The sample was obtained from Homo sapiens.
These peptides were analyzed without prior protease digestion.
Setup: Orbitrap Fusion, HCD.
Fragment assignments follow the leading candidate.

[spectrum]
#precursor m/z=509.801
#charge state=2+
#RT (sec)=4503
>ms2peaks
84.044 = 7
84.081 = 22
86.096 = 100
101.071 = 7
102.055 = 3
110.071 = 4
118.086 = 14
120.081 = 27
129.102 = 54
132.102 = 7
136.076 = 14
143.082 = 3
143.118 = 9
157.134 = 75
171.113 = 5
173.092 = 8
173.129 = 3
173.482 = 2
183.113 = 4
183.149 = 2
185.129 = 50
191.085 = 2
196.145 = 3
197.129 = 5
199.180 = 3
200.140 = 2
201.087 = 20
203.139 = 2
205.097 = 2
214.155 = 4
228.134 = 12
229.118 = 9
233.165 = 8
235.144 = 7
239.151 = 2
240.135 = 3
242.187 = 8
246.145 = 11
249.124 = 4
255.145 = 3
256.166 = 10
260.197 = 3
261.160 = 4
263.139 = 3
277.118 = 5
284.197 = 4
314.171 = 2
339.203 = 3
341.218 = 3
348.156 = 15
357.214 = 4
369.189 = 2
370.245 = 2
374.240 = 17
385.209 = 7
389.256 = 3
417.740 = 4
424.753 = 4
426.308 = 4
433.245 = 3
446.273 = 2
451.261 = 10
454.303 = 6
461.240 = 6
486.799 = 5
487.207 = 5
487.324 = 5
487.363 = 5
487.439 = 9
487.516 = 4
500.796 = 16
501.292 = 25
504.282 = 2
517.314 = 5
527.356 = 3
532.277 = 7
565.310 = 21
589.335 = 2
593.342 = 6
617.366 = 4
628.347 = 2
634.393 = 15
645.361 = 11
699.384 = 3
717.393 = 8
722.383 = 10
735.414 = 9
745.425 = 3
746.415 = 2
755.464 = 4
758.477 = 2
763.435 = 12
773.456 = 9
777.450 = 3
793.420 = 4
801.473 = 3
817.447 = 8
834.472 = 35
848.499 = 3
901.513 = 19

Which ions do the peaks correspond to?
84.044 imm(E-H2O), 84.081 imm(K-NH3), 86.096 imm(L/I), 101.071 imm(Q), 102.055 imm(E), 118.086 y1, 120.081 imm(F), 143.082 int(AA), 157.134 a2, 173.092 int(AE-CO), 185.129 b2, 201.087 int(AE), 228.134 y2-H2O, 229.118 y2-NH3, 233.165 int(FL-CO), 242.187 int(LK), 246.145 y2, 249.124 int(EF-CO), 256.166 b3, 261.160 int(FL), 277.118 int(EF), 348.156 int(AEF), 357.214 y3-NH3, 370.245 int(LKQ), 374.240 y3, 385.209 b4, 389.256 int(FLK), 417.740 y7^2, 451.261 b8^2, 461.240 int(AEFL), 487.324 y4, 500.796 precursor-H2O^2, 501.292 precursor-NH3^2, 504.282 a5, 517.314 int(FLKQ), 532.277 b5, 617.366 y5-NH3, 634.393 y5, 645.361 b6, 745.425 y6-H2O, 746.415 y6-NH3, 763.435 y6, 773.456 b7, 817.447 y7-NH3, 834.472 y7, 901.513 b8

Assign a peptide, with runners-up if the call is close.
LAAEFLKQV - very strong